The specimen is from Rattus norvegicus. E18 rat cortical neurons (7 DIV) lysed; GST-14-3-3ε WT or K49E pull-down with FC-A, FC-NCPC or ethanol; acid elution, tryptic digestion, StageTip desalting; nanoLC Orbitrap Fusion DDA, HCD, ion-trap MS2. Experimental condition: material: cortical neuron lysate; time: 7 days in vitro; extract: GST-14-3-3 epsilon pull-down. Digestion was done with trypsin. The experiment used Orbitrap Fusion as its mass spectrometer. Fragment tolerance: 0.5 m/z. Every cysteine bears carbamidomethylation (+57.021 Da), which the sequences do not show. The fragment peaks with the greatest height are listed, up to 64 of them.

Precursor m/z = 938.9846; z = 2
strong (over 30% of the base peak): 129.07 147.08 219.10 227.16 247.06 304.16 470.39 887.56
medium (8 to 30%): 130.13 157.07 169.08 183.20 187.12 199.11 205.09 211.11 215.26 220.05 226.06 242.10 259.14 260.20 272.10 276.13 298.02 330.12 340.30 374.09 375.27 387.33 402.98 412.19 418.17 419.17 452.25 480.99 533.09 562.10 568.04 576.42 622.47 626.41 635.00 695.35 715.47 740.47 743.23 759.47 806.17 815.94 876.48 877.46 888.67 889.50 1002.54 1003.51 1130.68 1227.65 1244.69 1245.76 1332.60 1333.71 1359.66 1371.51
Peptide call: VFGVDDNQDFNRPIIK (0.99)
Modifications: none
Calculated monoisotopic mass: 1875.9479 Da
Precursor mass error: +3.6 ppm
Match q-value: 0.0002
Precursor neutral mass: 1875.955 Da
Fragment ions:
m/z 129.07: y1-H2O
m/z 147.08: y1
m/z 219.10: a2
m/z 242.10: y2-H2O
m/z 247.06: b2
m/z 260.20: y2
m/z 276.13: a3
m/z 304.16: b3
m/z 375.27: a4
m/z 452.25: y4-H2O
m/z 470.39: y4
m/z 626.41: y5
m/z 740.47: y6
m/z 815.94: y14++
m/z 887.56: y7
m/z 888.67: y7 isotope
m/z 1002.54: y8
m/z 1003.51: y8 isotope
m/z 1130.68: y9
m/z 1227.65: y10-NH3
m/z 1244.69: y10
m/z 1245.76: y10 isotope
m/z 1359.66: y11